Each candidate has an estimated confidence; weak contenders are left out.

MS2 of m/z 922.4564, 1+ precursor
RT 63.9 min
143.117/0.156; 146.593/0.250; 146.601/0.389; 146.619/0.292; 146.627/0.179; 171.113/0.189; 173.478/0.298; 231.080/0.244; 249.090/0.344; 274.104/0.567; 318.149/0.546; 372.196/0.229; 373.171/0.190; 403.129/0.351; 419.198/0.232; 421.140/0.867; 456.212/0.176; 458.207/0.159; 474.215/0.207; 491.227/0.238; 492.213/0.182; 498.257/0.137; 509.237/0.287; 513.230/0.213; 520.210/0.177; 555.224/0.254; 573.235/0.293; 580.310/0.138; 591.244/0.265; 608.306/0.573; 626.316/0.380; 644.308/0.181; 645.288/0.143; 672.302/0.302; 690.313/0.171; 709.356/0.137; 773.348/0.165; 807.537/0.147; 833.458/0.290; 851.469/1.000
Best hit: GLM(ox)TGDVTI
How sure: 0.99
Close rivals: none close
Modified residues: oxidation on M3 | Calculated monoisotopic mass: 921.4477 Da | Explained intensity: 39% | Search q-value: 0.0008 | Organism: Homo sapiens | Observed mass: 921.449 Da | Order not fixed by the main ion series: G1-L2, G5-D6, T8-I9
Peaks accounted for:
143.117/0.156 (a2+); 146.593/0.250 (unknown); 146.601/0.389 (unknown); 146.619/0.292 (unknown); 146.627/0.179 (unknown); 171.113/0.189 (b2+); 173.478/0.298 (unknown); 231.080/0.244 (unknown); 249.090/0.344 (unknown); 274.104/0.567 (internal TGD); 318.149/0.546 (b3+); 372.196/0.229 (unknown); 373.171/0.190 (internal TGDV); 403.129/0.351 (unknown); 419.198/0.232 (b4+); 421.140/0.867 (internal M(ox)TGD); 456.212/0.176 (unknown); 458.207/0.159 (b5-H2O+); 474.215/0.207 (unknown); 491.227/0.238 (unknown); 492.213/0.182 (unknown); 498.257/0.137 (unknown); 509.237/0.287 (unknown); 513.230/0.213 (unknown); 520.210/0.177 (unknown); 555.224/0.254 (unknown); 573.235/0.293 (b6-H2O+); 580.310/0.138 (unknown); 591.244/0.265 (b6+); 608.306/0.573 (unknown); 626.316/0.380 (b7-CH4SO+); 644.308/0.181 (unknown); 645.288/0.143 (unknown); 672.302/0.302 (b7-H2O+); 690.313/0.171 (b7+); 709.356/0.137 (unknown); 773.348/0.165 (b8-H2O+); 807.537/0.147 (unknown); 833.458/0.290 (unknown); 851.469/1.000 (unknown)

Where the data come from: Species of origin: Homo sapiens. Experimental condition: run type: fraction series; strain: SK-N-MC expressing HLA-A*02:01; material: cells; health: Ewing sarcoma; treatment: untreated; extract: HLA class I peptides (bb7.2 immunoprecipitation); fraction: 1. Was there a digestion step? No, the peptides were measured without protease treatment. The instrument in this experiment was Orbitrap Fusion.